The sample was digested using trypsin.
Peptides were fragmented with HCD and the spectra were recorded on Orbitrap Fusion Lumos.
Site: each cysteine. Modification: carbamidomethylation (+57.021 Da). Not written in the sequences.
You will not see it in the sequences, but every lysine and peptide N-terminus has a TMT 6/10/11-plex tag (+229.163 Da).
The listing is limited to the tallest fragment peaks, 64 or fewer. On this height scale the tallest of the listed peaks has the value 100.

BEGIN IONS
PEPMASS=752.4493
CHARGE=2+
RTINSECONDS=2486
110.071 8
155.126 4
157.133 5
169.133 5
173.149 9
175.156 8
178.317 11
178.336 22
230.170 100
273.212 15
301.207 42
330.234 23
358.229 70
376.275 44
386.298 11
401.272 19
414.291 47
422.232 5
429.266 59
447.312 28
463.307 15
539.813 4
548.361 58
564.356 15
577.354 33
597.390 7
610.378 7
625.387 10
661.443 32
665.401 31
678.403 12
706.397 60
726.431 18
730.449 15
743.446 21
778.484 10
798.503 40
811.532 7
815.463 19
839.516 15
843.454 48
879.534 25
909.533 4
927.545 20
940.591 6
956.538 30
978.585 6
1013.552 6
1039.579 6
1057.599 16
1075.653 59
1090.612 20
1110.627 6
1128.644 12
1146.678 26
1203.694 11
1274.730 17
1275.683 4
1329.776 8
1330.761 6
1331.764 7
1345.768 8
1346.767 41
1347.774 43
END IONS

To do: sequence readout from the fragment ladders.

The precursor, m/z 752.4493 with charge state 2+, has neutral mass 1502.884 Da.

From a start of water plus a proton (19.018), the y ions read from the C-terminal end:
y1 376.275: +357.257 = K(+229.16)
y2 447.312: +71.037 = A
y3 548.361: +101.049 = T
y4 661.443: +113.082 = L/I
y5 798.503: +137.060 = H
y6 927.545: +129.042 = E
y7 1090.612: +163.067 = Y
y8 1203.694: +113.082 = L/I
From the last y ion to the intact peptide (MH+): 300.20 = A with the terminal +229.16

b series, N-terminal residue first, counted from a proton (1.007):
b1 301.207: +300.200 = A with the terminal +229.16
b2 414.291: +113.084 = L/I
b3 577.354: +163.063 = Y
b4 706.397: +129.043 = E
b5 843.454: +137.057 = H
b6 956.538: +113.084 = L/I
Gap between the last b ion and the whole peptide (MH+, less water): 529.34 = a stretch of undetermined residues

ALYEHLTAK matches; calculated mass 1502.886 Da. Caveat: nothing in these steps tells L from I.

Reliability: almost certain
What each peak is:
110.071,imm H
230.170,whole tag
273.212,a1
301.207,b1
376.275,y1
386.298,a2
414.291,b2
422.232,b5++
447.312,y2
548.361,y3
577.354,b3
661.443,y4
678.403,a4
706.397,b4
743.446,precursor-H2O++
798.503,y5
815.463,a5
843.454,b5
909.533,y6-H2O
927.545,y6
956.538,b6
1039.579,b7-H2O
1090.612,y7
1203.694,y8